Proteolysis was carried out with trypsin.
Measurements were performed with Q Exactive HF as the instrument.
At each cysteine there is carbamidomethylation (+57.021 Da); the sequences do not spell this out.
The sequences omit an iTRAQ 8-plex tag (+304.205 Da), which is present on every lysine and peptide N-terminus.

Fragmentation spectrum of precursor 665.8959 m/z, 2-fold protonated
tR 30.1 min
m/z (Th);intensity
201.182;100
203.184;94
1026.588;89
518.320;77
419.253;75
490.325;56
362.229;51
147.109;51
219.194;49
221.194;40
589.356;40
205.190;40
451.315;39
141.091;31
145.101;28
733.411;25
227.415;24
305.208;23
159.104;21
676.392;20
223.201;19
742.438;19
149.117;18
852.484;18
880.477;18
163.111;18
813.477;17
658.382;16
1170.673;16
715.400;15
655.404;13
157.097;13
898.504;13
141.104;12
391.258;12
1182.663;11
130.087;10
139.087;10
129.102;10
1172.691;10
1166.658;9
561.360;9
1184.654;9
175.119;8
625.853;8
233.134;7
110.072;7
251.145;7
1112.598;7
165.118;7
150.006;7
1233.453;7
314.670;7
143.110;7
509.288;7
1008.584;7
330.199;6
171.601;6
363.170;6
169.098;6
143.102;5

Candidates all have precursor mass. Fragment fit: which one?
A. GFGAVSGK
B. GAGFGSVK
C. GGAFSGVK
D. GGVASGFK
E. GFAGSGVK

Select D (GGVASGFK). Ion matches (b and y): 3 for A, 3 for B, 4 for C, 11 for D and 3 for E.

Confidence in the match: 0.99
Peak labels:
* 305.208 = cleaved tag
* 362.229 = b1
* 391.258 = a2
* 419.253 = b2
* 451.315 = y1
* 490.325 = a3
* 518.320 = b3
* 561.360 = a4
* 589.356 = b4
* 655.404 = y3
* 658.382 = b5-H2O
* 676.392 = b5
* 715.400 = b6-H2O
* 733.411 = b6
* 742.438 = y4
* 813.477 = y5
* 852.484 = a7
* 880.477 = b7